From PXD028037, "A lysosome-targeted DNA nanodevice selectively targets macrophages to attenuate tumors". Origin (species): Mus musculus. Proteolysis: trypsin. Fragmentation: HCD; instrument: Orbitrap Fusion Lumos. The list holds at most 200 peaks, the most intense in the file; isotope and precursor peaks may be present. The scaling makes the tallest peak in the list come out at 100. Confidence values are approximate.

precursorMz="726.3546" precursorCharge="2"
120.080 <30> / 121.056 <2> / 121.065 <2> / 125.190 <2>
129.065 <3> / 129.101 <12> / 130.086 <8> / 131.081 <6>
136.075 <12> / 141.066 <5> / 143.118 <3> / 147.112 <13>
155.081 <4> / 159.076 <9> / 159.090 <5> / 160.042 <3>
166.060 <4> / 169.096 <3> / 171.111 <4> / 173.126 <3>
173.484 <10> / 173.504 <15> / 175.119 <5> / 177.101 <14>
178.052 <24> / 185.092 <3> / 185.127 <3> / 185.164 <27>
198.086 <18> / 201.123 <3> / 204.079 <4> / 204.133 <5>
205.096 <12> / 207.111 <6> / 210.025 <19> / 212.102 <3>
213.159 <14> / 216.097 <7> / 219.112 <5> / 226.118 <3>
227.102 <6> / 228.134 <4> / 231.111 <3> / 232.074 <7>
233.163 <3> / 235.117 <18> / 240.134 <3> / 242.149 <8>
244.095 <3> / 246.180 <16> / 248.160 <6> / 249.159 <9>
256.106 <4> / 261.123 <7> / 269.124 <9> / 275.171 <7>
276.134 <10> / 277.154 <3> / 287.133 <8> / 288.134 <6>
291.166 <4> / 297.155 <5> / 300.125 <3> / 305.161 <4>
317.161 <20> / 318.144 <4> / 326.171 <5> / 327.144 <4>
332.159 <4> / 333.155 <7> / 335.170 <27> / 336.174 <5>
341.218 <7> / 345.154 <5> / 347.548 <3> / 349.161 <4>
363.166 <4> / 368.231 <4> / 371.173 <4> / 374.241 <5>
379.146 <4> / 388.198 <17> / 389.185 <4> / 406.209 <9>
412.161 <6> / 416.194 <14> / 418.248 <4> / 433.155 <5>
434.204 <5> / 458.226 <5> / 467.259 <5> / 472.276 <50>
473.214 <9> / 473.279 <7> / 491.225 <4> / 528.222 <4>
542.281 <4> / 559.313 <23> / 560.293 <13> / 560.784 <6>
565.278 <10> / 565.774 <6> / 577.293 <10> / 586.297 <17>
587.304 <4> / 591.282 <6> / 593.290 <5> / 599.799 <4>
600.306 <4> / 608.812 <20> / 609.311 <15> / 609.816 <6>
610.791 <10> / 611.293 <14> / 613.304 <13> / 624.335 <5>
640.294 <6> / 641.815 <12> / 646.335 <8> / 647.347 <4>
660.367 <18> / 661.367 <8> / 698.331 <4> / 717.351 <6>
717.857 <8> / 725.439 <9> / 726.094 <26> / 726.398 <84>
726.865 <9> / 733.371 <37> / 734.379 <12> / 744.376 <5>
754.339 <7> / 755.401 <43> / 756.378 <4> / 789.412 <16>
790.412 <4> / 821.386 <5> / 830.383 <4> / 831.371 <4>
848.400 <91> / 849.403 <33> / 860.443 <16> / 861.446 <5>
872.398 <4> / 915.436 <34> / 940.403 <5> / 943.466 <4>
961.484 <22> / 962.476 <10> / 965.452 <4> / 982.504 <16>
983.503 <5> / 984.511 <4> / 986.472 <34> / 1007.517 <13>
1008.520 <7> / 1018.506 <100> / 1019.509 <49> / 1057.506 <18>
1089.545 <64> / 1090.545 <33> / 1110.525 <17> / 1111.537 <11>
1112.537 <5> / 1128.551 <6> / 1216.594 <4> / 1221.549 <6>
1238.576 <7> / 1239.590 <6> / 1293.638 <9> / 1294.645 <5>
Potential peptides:
1. GTGFAGIDSSSPEVK	0.99
Calculated monoisotopic mass: 1450.6940 Da
Precursor error: +0.5 ppm
Matched intensity: 45%
Cleavages seen: 12 of 14
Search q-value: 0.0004
From protein: Poly(rC)-binding protein 1 (Pcbp1, P60335)
Neutral mass: 1450.695 Da
Cleavage: one end was not made by the enzyme
Matched peaks: [(147.11, "y1"), (246.18, "y2"), (472.28, "y4"), (559.31, "y5"), (646.34, "y6"), (733.37, "y7"), (848.40, "y8"), (961.48, "y9"), (1018.51, "y10"), (1089.55, "y11"), (1293.64, "y13"), (159.08, "b2"), (216.10, "b3"), (363.17, "b4"), (434.20, "b5"), (491.23, "b6"), (129.10, "y1-H2O"), (130.09, "y1-NH3"), (542.28, "y5-NH3"), (830.38, "y8-H2O"), (831.37, "y8-NH3"), (943.47, "y9-H2O"), (141.07, "b2-H2O"), (198.09, "b3-H2O"), (345.15, "b4-H2O"), (416.19, "b5-H2O"), (473.21, "b6-H2O"), (586.30, "b7-H2O"), (131.08, "a2"), (335.17, "a4"), (406.21, "a5"), (717.35, "prec-H2O++"), (129.07, "int. AG"), (143.12, "int. GI-CO"), (171.11, "int. GI"), (177.10, "int. GF-CO"), (185.09, "int. SP"), (205.10, "int. GF"), (219.11, "int. FA"), (227.10, "int. PE"), (242.15, "int. AGI"), (276.13, "int. GFA"), (326.17, "int. PEV"), (333.16, "int. GFAG"), (120.08, "immonium F"), (336.17, "a4 isotope"), (473.28, "y4 isotope"), (587.30, "b7-H2O isotope"), (717.86, "prec-H2O++ isotope"), (734.38, "y7 isotope"), (849.40, "y8 isotope"), (1019.51, "y10 isotope"), (1090.55, "y11 isotope"), (1294.65, "y13 isotope")]